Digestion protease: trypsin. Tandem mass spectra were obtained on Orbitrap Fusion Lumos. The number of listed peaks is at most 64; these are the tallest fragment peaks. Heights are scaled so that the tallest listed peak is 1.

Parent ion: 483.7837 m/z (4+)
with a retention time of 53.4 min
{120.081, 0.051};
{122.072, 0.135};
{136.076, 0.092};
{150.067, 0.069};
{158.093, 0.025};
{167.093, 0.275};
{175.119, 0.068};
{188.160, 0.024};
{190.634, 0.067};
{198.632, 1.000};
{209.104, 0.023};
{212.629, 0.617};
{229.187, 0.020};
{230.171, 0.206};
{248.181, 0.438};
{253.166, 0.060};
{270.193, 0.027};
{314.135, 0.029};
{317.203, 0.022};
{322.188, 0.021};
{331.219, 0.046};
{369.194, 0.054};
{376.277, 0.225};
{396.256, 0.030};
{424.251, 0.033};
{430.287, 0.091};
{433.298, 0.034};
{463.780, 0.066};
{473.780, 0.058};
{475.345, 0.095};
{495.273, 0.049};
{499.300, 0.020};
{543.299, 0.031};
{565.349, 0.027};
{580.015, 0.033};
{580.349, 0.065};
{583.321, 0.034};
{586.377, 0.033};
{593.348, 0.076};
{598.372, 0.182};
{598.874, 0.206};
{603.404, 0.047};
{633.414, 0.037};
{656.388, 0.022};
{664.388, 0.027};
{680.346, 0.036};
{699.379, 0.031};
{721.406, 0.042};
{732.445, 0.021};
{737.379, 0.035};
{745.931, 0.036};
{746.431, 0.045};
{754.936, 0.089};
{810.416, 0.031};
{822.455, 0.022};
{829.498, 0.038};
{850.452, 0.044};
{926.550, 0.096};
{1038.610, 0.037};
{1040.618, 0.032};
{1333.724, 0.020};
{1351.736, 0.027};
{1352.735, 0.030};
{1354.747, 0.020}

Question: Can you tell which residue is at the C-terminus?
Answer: Lysine, symbol K.

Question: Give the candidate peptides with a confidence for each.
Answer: (tmt)-H(cam)PTDIRPPEQVK(tmt) (fairly high)

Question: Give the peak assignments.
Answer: b1^2 = 212.63, y1 = 376.28, intact tag = 230.17, y8^2+i = 598.87, y8^2 = 598.37, y6 = 926.55, y2 = 475.35, y11^2 = 754.94, y6^2 = 463.78, b4^2 = 369.19, b6-NH3^2 = 495.27, y3 = 603.40, y11-H2O^2+i = 746.43, y5 = 829.50, y11-H2O^2 = 745.93, b4 = 737.38, int. PTDIR = 583.32, b1 = 424.25, y3-NH3 = 586.38, a1 = 396.26, int. PTD = 314.14, y4 = 732.45

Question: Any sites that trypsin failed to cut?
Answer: Missed cleavages: none.

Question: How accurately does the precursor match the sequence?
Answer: Since the calculated m/z is 483.7821, the error works out to +3.2 ppm.

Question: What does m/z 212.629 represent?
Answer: Identity of m/z 212.629: b1^2 - the first residue (H), charge 2+.